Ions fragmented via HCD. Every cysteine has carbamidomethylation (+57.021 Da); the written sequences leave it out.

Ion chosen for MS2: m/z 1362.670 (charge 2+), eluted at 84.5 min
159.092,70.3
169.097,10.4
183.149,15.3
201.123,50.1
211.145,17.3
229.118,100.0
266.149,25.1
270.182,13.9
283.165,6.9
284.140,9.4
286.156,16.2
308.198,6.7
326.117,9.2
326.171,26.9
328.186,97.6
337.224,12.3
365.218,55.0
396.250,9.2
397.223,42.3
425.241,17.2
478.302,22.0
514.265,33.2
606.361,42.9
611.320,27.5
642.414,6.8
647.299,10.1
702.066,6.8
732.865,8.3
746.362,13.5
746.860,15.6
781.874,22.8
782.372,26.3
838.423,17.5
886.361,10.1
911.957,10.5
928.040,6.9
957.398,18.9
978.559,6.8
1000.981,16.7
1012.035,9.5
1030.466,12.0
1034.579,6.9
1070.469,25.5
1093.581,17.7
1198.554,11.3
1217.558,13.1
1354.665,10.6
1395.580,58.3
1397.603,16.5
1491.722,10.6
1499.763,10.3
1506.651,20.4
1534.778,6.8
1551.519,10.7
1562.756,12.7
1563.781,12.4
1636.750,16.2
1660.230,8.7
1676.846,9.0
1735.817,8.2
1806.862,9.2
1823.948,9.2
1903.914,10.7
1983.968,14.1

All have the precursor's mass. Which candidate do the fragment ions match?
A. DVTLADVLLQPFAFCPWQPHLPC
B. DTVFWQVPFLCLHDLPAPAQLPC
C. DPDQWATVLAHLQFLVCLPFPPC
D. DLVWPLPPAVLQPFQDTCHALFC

It is D, DLVWPLPPAVLQPFQDTCHALFC. Matched b and y ions per candidate: 0 for A, 2 for B, 0 for C and 12 for D.

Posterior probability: 0.99
Peak labels: {"imm(W)": 159.09, "internal-PA": 169.10, "internal-PL-CO": 183.15, "a2": 201.12, "internal-PL": 211.15, "b2": 229.12, "internal-PPA": 266.15, "internal-WP": 284.14, "internal-VW": 286.16, "internal-PLP": 308.20, "y2": 326.12, "b3": 328.19, "internal-PPAV": 365.22, "internal-WPL": 397.22, "internal-PPAVL": 478.30, "b4": 514.27, "internal-PPAVLQ": 606.36, "b5": 611.32, "y5": 647.30, "y17²⁺": 1000.98, "y11": 1395.58, "y13": 1636.75, "y14": 1735.82, "y15": 1806.86, "y16": 1903.91}